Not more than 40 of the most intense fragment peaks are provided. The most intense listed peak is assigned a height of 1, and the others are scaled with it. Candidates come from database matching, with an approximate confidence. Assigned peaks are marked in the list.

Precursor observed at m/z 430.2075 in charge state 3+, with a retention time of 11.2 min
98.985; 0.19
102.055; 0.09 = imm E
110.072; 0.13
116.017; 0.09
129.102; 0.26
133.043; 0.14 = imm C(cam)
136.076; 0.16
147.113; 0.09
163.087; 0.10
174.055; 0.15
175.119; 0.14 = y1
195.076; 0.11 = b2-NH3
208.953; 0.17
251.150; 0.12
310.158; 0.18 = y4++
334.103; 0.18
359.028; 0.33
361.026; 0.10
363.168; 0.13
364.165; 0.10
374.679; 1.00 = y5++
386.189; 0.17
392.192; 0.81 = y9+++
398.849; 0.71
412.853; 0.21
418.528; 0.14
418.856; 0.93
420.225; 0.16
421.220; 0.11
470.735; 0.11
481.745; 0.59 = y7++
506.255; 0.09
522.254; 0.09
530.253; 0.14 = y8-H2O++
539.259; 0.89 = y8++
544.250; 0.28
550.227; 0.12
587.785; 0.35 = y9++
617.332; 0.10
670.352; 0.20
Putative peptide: NPDTIEQC(cam)RR, probability 0.99
Mods: carbamidomethylation on C8
Elemental formula: C50H85N19O19S
Calculated mass: 1287.5990 Da
Error: +1.3 ppm
Share of listed intensity explained: 44%
Bonds covered: 6 of 9
Observed mass: 1287.601 Da
Order taken from the database: T4-I5, Q7-R9

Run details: The sample derives from Homo sapiens. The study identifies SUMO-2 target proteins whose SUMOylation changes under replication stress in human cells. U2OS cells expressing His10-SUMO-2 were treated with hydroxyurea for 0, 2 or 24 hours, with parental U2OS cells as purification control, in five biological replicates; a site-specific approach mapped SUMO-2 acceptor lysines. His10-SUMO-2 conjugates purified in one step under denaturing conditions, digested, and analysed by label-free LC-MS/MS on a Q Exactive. Sample details: strain: U2OS; treatment: hydroxyurea; time: 24 h; extract: His10-SUMO-2 conjugate purification (denaturing). Protease used: trypsin. Precursor fragmentation: HCD.